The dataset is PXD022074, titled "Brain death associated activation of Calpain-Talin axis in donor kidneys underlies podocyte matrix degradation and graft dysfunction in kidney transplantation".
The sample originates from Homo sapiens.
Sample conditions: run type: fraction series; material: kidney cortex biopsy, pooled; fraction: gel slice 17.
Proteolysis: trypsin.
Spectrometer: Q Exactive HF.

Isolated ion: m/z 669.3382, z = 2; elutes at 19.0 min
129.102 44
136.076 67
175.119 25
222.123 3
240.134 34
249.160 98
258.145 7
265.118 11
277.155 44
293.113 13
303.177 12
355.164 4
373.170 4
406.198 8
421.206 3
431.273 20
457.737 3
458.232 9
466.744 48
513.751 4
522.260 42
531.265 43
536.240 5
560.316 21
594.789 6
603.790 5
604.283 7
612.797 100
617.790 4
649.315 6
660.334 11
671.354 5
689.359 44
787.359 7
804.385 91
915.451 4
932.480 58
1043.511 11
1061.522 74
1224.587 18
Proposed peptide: IYEKDEEKQR
Estimated confidence: confident, 99%
Elemental formula: C57H92N16O21 | Error: -0.3 ppm | Cleavages seen: 9 of 9 | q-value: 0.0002 | Source protein: Glyoxalase domain-containing protein 4 (GLOD4, Q9HC38) | Protein positions: 178-187 | Measured neutral mass: 1336.662 Da | Residues the ladder does not order: none
Fragment matches:
imm. Y 136.076
y1 175.119
int(EK-H2O) 240.134
a2 249.160
int(EK) 258.145
int(YE-CO) 265.118
b2 277.155
int(YE) 293.113
y2 303.177
int(EKD-H2O) 355.164
int(EKD) 373.170
b3 406.198
int(YEK) 421.206
y3 431.273
y7-H2O++ 457.737
y7-NH3++ 458.232
y7++ 466.744
y8-H2O++ 522.260
y8++ 531.265
y4 560.316
y9-H2O++ 603.790
y9-NH3++ 604.283
y9++ 612.797
b5 649.315
prec-H2O++ 660.334
y5-H2O 671.354
y5 689.359
y6-NH3 787.359
y6 804.385
y7-NH3 915.451
y7 932.480
y8-H2O 1043.511
y8 1061.522
y9 1224.587